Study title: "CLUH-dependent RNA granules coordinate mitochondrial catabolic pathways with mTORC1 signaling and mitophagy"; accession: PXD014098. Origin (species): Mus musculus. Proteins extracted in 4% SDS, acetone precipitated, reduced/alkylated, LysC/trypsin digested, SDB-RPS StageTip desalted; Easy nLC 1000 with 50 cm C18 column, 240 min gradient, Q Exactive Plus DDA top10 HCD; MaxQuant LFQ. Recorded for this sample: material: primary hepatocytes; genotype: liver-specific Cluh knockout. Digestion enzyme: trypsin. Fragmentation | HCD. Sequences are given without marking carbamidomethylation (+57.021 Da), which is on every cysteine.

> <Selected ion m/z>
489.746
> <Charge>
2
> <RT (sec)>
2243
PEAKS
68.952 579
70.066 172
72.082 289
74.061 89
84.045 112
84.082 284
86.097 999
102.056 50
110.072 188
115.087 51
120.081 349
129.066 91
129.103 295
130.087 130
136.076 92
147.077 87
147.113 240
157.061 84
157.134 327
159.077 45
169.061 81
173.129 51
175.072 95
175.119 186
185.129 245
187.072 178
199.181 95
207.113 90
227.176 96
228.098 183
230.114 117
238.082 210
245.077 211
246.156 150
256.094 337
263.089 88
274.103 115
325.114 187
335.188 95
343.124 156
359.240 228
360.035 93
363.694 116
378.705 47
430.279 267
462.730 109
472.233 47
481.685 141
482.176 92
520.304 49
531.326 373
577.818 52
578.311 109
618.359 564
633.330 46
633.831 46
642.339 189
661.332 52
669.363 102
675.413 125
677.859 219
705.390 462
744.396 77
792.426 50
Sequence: [Acetyl]-GSSSSTALAR
How sure: 99%
PTMs: acetylation on the N-terminus
Share of listed intensity explained: 38%
Protein match: Mitochondrial amidoxime reducing component 2 (Mtarc2, Q922Q1)
Protein positions: 2-11
Organism: Mus musculus
Order taken from the database: G1-S2
Annotation: 74.06 is imm(T), 86.10 is imm(L/I), 159.08 is a2, 169.06 is b2-H2O, 175.12 is y1, 187.07 is b2, 246.16 is y2, 256.09 is b3-H2O, 274.10 is b3, 343.12 is b4-H2O, 359.24 is y3, 430.28 is y4, 531.33 is y5, 618.36 is y6, 705.39 is y7, 792.43 is y8